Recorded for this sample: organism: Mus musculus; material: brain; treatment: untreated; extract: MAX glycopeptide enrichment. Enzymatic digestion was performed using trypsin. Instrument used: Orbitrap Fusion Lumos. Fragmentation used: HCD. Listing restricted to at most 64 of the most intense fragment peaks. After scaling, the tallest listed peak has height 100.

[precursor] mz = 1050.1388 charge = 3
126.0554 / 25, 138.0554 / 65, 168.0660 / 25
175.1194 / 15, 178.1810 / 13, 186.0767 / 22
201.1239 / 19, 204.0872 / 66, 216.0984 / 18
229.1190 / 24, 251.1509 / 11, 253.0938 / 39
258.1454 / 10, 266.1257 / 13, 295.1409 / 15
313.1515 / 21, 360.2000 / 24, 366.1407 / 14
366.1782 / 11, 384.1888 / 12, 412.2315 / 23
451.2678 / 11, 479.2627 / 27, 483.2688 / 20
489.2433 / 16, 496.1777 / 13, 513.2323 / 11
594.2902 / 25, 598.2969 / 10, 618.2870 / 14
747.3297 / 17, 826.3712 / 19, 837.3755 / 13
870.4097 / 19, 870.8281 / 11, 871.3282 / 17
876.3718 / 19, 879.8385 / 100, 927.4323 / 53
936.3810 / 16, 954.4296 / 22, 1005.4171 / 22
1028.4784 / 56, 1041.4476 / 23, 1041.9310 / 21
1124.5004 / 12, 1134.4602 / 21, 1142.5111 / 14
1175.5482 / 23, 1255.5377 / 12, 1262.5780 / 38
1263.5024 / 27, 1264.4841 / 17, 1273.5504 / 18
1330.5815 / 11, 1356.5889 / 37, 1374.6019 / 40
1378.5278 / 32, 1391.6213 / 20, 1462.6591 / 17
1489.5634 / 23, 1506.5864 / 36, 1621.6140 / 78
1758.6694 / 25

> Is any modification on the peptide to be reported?
No modifications to list.

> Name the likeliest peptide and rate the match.
TNSDSALHQSTMTPSQAESFTGGSQDAHQK
Confidence: 0.99

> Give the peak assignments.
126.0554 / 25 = n/a, 138.0554 / 65 = n/a, 168.0660 / 25 = n/a
175.1194 / 15 = n/a, 178.1810 / 13 = n/a, 186.0767 / 22 = n/a
201.1239 / 19 = n/a, 204.0872 / 66 = n/a, 216.0984 / 18 = b2
229.1190 / 24 = n/a, 251.1509 / 11 = n/a, 253.0938 / 39 = n/a
258.1454 / 10 = y2-NH3, 266.1257 / 13 = n/a, 295.1409 / 15 = internal-PSQ-H2O
313.1515 / 21 = internal-PSQ, 360.2000 / 24 = n/a, 366.1407 / 14 = n/a
366.1782 / 11 = n/a, 384.1888 / 12 = internal-PSQA, 412.2315 / 23 = y3
451.2678 / 11 = n/a, 479.2627 / 27 = n/a, 483.2688 / 20 = y4
489.2433 / 16 = n/a, 496.1777 / 13 = n/a, 513.2323 / 11 = internal-PSQAE
594.2902 / 25 = n/a, 598.2969 / 10 = y5, 618.2870 / 14 = n/a
747.3297 / 17 = n/a, 826.3712 / 19 = b8, 837.3755 / 13 = n/a
870.4097 / 19 = y8, 870.8281 / 11 = n/a, 871.3282 / 17 = n/a
876.3718 / 19 = n/a, 879.8385 / 100 = n/a, 927.4323 / 53 = y9
936.3810 / 16 = n/a, 954.4296 / 22 = b9, 1005.4171 / 22 = n/a
1028.4784 / 56 = y10, 1041.4476 / 23 = n/a, 1041.9310 / 21 = n/a
1124.5004 / 12 = b11-H2O, 1134.4602 / 21 = n/a, 1142.5111 / 14 = b11
1175.5482 / 23 = y11, 1255.5377 / 12 = b12-H2O, 1262.5780 / 38 = y12
1263.5024 / 27 = n/a, 1264.4841 / 17 = n/a, 1273.5504 / 18 = b12
1330.5815 / 11 = n/a, 1356.5889 / 37 = b13-H2O, 1374.6019 / 40 = b13
1378.5278 / 32 = n/a, 1391.6213 / 20 = y13, 1462.6591 / 17 = y14
1489.5634 / 23 = n/a, 1506.5864 / 36 = n/a, 1621.6140 / 78 = n/a
1758.6694 / 25 = n/a
Probable second peptide in the scan: DLIHDQDEEEEEEEGQR (2+, m/z 1050.44): 175.1194 is y1 | 229.1190 is b2 | 360.2000 is y3 | 479.2627 is b4 | 489.2433 is y4 | 594.2902 is b5 | 618.2870 is y5 | 747.3297 is y6 | 837.3755 is b7 | 876.3718 is y7 | 1005.4171 is y8 | 1134.4602 is y9 | 1263.5024 is y10 | 1378.5278 is y11 | 1506.5864 is y12 | 1621.6140 is y13 | 1758.6694 is y14